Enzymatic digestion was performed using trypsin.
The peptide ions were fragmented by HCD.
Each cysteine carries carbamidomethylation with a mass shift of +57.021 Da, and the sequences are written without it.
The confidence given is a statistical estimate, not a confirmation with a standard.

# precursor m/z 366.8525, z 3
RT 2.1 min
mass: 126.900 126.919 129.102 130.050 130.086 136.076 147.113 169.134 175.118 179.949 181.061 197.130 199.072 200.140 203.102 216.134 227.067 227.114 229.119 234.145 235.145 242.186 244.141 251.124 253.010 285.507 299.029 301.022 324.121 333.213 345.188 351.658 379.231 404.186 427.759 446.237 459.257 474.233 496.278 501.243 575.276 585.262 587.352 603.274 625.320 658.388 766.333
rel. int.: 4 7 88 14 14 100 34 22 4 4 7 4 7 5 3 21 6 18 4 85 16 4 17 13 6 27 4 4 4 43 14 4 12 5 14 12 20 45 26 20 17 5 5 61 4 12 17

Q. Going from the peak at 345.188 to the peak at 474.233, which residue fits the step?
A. Gap: 129.045 | Match: glutamate (E) | Residue mass: 129.043

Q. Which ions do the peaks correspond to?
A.
147.113  y1
234.145  y2
333.213  y3
496.278  y4
625.320  y5
244.141  b2
345.188  b3
474.233  b4
603.274  b5
766.333  b6
129.102  y1-H2O
130.086  y1-NH3
216.134  y2-H2O
227.114  b2-NH3
585.262  b5-H2O
446.237  a4
575.276  a5
136.076  immonium Y

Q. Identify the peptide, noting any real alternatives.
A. SRTEEYVSK
Chance of being right: 0.99

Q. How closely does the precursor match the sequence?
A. Error in ppm: +0.3 (calculated m/z 366.8524).

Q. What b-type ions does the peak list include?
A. b2, b3, b4, b5 and b6.

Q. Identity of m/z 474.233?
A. For m/z 474.233, the assignment is b4: the first 4 residues (SRTE), charge 1+.

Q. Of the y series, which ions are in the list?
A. y1, y2, y3, y4 and y5.